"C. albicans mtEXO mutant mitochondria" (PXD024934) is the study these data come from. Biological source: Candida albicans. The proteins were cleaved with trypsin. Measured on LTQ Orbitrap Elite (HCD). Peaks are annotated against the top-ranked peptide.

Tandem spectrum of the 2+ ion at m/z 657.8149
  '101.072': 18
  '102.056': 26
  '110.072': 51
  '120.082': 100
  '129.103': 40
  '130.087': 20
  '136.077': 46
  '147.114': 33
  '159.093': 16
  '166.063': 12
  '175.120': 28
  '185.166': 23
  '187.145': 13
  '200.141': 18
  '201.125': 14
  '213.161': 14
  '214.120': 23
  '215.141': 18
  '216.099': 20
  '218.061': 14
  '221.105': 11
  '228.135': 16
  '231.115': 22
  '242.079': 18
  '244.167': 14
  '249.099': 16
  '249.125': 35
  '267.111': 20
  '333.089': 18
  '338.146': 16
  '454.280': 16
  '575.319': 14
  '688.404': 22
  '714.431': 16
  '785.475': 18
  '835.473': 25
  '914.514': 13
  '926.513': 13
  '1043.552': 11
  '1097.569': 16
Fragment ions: 175.12 = y1; 575.32 = y5; 688.40 = y6; 835.47 = y7; 1097.57 = y9; 218.06 = b2; 333.09 = b3; 102.06 = imm(E); 120.08 = imm(F)
Possible peptides:
- GC[Carbamidomethyl]DFFIESLAR | confident, 99%
Theoretical neutral mass: 1313.6074 Da
Share of listed intensity explained: 29%
Bond coverage: 6 of 10
From protein: Glycogen [starch] synthase (GSY1, Q5A850)
Protein positions: 318-328
Taxon: Candida albicans
Neutral mass: 1313.615 Da
Order not shown by the fragments: G1-C2, E7-A10